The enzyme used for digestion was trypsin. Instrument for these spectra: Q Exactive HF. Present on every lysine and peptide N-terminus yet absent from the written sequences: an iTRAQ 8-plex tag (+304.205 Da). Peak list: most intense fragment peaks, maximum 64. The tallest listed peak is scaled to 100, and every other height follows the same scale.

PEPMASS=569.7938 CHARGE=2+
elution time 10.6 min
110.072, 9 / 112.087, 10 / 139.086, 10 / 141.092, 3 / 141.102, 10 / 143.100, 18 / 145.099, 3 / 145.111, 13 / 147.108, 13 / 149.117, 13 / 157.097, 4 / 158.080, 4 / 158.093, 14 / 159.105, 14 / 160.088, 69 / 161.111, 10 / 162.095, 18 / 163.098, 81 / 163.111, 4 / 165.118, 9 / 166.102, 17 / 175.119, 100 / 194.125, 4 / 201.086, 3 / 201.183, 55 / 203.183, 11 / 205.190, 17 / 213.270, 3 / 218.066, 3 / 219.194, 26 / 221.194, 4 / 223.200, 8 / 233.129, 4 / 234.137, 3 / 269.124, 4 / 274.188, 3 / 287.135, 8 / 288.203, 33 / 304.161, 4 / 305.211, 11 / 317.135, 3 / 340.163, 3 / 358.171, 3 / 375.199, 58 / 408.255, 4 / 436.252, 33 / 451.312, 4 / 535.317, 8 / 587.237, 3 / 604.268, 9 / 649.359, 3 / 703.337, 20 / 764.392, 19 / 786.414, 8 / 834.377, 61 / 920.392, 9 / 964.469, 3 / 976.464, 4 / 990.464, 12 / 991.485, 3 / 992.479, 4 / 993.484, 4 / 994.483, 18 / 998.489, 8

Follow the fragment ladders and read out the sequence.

The precursor, m/z 569.7938 with charge state 2+, has neutral mass 1137.573 Da.

Reading from the C-terminal end, the y series starts at water plus a proton (19.018):
y1 175.119: +156.101 = R
y2 304.161: +129.042 = E
y3 375.199: +71.038 = A
y5 604.268: +229.069 = a gap (could be D + N, in either order)
y6 703.337: +99.069 = V
MH+ - last y ion: 435.24 = M with the terminal +304.21

The b series goes from the N-terminus, and its starting value is a proton (1.007):
b1 436.252: +435.245 = M with the terminal +304.21
b2 535.317: +99.065 = V
b3 649.359: +114.042 = N
b4 764.392: +115.033 = D
b6 964.469: +200.077 = a gap (could be A + E, or C + P, in either order)
Spacing between the final b ion and MH+ minus water: 156.10 = R

Matched peptide: MVNDAER. Calculated mass: 1137.576 Da.

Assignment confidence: 99%
Ions assigned:
imm. R-NH3	112.09
y1-NH3	158.09
y1	175.12
y2-NH3	287.14
y2	304.16
tag ion	305.21
y3-NH3	358.17
y3	375.20
a1	408.26
b1	436.25
b2	535.32
y5-NH3	587.24
y5	604.27
b3	649.36
y6	703.34
b4	764.39
b6	964.47